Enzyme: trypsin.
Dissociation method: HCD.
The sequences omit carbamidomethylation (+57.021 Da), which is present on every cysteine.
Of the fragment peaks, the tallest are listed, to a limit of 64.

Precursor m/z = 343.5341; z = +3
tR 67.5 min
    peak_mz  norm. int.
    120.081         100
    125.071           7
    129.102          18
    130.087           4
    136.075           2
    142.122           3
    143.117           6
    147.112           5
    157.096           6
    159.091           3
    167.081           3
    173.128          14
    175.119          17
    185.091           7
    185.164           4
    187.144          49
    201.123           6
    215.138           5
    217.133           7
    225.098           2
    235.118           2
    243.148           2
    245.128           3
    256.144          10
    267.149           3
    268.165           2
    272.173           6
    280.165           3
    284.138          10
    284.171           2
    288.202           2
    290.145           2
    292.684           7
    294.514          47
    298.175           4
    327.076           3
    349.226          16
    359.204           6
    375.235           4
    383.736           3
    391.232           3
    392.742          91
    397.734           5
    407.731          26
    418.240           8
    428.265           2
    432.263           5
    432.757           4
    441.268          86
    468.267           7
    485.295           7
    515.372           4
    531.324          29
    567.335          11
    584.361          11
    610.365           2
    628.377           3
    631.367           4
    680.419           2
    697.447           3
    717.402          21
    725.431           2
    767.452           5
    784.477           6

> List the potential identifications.
TLPWLKDR - 90%

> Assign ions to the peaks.
159.091 Imm-W | 175.119 y_1 | 187.144 a_2 | 215.138 b_2 | 290.145 y_2 | 359.204 y_5^2 | 407.731 y_6^2 | 418.240 y_3 | 428.265 WLK internal | 531.324 y_4 | 717.402 y_5

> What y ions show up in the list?
y1, y2, y3, y4, y5 and y6.

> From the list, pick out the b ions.
b2.